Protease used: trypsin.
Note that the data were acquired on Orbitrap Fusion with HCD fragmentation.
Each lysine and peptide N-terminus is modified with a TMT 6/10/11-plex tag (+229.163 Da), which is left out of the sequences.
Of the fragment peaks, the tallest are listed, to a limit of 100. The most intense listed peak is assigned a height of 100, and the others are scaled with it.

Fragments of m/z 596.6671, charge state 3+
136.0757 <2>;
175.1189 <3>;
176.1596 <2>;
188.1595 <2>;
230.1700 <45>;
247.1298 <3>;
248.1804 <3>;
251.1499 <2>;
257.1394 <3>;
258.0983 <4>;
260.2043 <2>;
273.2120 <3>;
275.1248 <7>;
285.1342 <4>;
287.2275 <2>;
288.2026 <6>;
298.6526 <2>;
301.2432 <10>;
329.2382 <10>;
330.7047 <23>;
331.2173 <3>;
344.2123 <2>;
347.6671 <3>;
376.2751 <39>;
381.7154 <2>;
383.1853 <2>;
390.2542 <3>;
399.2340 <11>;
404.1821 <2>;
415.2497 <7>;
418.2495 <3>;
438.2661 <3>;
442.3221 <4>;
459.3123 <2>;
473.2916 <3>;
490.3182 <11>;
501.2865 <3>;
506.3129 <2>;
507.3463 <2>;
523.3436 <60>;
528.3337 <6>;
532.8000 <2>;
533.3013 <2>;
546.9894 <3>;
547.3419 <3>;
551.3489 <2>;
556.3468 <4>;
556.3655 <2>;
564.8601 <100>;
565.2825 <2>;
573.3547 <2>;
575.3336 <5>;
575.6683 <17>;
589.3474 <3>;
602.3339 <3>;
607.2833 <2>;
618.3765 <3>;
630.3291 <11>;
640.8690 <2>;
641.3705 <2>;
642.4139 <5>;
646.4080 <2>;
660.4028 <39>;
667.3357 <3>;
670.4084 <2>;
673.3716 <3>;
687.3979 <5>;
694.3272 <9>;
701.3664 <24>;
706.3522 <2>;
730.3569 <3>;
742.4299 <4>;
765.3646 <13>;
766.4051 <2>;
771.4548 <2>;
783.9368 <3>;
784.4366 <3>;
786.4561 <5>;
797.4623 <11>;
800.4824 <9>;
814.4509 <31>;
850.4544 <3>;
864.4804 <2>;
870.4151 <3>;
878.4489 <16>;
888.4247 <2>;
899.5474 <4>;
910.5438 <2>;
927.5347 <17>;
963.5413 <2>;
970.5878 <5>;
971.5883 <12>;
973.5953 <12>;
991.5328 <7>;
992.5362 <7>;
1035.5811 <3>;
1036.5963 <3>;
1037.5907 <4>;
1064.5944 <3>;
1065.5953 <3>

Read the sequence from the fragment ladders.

The 3+ precursor ion, m/z 596.6671, has neutral mass 1786.979 Da.

The y ions, taken from the C-terminus, build up from water plus a proton (19.018):
y1 376.2751: +357.2573 = K(+229.16)
y2 523.3436: +147.0685 = F
y3 660.4028: +137.0592 = H
y4 797.4623: +137.0595 = H
y5 910.5438: +113.0815 = L/I
Last y ion to whole peptide (MH+): 877.44 = a gap of unknown composition

Stepping through the b ions from the N-terminus, beginning from a proton (1.007):
b1 331.2173: +330.2100 = T with the terminal +229.16
b2 418.2495: +87.0322 = S
b3 565.2825: +147.0330 = M(+15.99)
b4 694.3272: +129.0447 = E
b5 765.3646: +71.0374 = A
b6 878.4489: +113.0843 = L/I
b7 991.5328: +113.0839 = L/I

matched_peptide = TSM[Oxidation]EALIHHFK; calculated_mass = 1786.981 Da. The ladders do not distinguish L from I.

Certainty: 0.99
Peaks accounted for: cleaved tag (230.1700); y3(2+) (330.7047); b1 (331.2173); y1 (376.2751); a2 (390.2542); y4(2+) (399.2340); b2 (418.2495); b3-64 (501.2865); y2-17 (506.3129); y2 (523.3436); b3 (565.2825); precursor-64(3+) (575.3336); b4-64 (630.3291); y3 (660.4028); b4 (694.3272); b5-64 (701.3664); b5 (765.3646); y4 (797.4623); b6-64 (814.4509); a6 (850.4544); b6 (878.4489); y5 (910.5438); b7-64 (927.5347); a7 (963.5413); b7 (991.5328); b7 M+1 (992.5362); b8-64 (1064.5944); b8-64 M+1 (1065.5953)